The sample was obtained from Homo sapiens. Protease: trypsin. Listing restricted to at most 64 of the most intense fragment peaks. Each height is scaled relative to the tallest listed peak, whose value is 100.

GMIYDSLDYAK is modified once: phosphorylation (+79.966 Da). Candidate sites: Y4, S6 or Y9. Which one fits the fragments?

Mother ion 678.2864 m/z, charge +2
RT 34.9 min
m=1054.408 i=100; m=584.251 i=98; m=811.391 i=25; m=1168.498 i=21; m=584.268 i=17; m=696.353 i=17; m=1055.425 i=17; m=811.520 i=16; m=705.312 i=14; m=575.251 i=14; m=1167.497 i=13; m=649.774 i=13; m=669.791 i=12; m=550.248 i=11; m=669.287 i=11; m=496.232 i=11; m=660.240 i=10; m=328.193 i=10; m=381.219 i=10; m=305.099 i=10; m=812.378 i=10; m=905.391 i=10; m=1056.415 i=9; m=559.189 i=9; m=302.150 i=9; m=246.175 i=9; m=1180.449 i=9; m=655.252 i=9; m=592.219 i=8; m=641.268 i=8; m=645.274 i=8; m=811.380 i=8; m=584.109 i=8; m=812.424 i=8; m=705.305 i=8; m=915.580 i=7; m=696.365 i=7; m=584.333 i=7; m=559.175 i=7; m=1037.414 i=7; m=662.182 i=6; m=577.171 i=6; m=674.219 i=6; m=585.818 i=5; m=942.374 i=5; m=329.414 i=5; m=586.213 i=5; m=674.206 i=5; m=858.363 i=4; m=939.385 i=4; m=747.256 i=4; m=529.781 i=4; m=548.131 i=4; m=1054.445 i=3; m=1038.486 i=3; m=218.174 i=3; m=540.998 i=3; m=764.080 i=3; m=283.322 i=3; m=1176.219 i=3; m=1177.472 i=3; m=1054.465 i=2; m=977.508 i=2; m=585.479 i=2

A modification at Y4 accounts for y_6 at 696.353 and y_7 at 811.380, whereas one at S6 does not. y_3 at 381.219, y_4 at 496.232 and y_6 at 696.353 will fit Y4 but will not fit Y9. Localized to Y4: GMIY(ph)DSLDYAK.

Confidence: confident, 99%
Marked peaks: y_3 381.219, y_4 496.232, y_6 696.353, y_7 811.380, y_8 1054.408, y_9 1167.497, y_9++ 584.251, y_10++ 649.774, b_3 302.150, b_6 747.256, y_9-H2O++ 575.251, y_10-NH3++ 641.268, precursor-H2O++ 669.287, internal IY(ph)DS 559.175, precursor-H2O++ isotope 669.791